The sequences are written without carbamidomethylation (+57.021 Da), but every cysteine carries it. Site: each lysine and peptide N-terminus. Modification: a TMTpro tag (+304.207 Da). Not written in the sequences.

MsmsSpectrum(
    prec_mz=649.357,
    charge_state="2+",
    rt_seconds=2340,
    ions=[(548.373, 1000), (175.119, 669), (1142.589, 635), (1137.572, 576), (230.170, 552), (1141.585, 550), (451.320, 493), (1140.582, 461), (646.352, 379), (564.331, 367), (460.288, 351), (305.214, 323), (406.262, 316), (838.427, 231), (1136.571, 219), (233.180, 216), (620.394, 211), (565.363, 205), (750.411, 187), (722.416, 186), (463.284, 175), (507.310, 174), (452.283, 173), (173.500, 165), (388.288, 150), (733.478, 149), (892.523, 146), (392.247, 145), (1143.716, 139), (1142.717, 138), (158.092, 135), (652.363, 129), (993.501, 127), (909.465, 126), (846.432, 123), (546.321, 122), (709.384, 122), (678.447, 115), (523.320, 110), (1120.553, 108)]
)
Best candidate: FAEGEATLR (confident, 99%)
Modified residues: only the fixed ones
Monoisotopic mass: 1296.6999 Da
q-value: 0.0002
Residues whose order the peaks leave open: T7-L8
Explained peaks: y1+ (175.12), y6+ (646.35), y4+ (460.29), whole tag (305.21), b5+ (838.43), b1+ (452.28), y1-NH3+ (158.09), b3+ (652.36), b6+ (909.47), y8+ (846.43), b4+ (709.38), b2+ (523.32)

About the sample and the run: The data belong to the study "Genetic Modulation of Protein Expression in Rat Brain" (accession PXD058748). The sample was obtained from Rattus norvegicus. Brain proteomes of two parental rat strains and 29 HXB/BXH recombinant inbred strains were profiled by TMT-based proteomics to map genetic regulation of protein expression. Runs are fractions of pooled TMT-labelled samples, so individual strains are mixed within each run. Sample conditions: material: whole brain. Proteolysis: trypsin. Measured on Orbitrap Fusion (HCD).